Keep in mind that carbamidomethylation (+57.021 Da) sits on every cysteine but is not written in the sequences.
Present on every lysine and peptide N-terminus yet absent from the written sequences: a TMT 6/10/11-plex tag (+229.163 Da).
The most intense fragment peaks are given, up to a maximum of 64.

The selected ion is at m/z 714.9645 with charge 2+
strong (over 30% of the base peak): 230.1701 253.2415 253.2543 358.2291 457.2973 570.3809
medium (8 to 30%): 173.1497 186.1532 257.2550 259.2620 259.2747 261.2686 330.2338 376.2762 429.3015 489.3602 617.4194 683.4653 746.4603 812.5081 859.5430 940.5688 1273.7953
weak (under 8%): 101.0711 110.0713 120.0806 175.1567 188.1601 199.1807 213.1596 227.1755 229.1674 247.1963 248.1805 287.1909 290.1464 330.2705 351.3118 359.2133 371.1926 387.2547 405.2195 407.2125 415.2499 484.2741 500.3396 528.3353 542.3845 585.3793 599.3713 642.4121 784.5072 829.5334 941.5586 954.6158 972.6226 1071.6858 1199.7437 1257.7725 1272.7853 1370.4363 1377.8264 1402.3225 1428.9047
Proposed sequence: QVLLEQLK
Estimated confidence: confident
Competing matches: none
Modifications: only the fixed ones
Intensity explained: 46%
Bond coverage: 7 of 7
Protein match: E3 UFM1-protein ligase-like C-terminal domain-containing protein (MGAL_10B053244, A0A8B6DHE2)
Protein positions: 19-26
Protein's organism: Mytilus galloprovincialis
Observed mass: 1427.914 Da
Order not shown by the fragments: none
Marked peaks: [(101.07, "immonium Q"), (230.17, "tag ion"), (330.23, "a1"), (358.23, "b1"), (371.19, "internal LEQ"), (376.28, "y1"), (429.30, "a2"), (457.30, "b2"), (484.27, "internal LLEQ"), (489.36, "y2"), (542.38, "a3"), (570.38, "b3"), (617.42, "y3"), (683.47, "b4"), (746.46, "y4"), (812.51, "b5"), (859.54, "y5"), (940.57, "b6"), (954.62, "y6-H2O"), (972.62, "y6")]

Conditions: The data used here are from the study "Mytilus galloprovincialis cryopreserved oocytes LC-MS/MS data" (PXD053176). Sample source (organism): Mytilus galloprovincialis. Conditions of this sample: material: oocytes; multiplexed conditions: seawater control, DMSO 1.5 M, ethylene glycol 1.5 M, each cryoprotectant with flash freezing or monitored slow freezing; fraction: 6. Proteins were cut into peptides with trypsin. Acquired on LTQ Orbitrap Elite.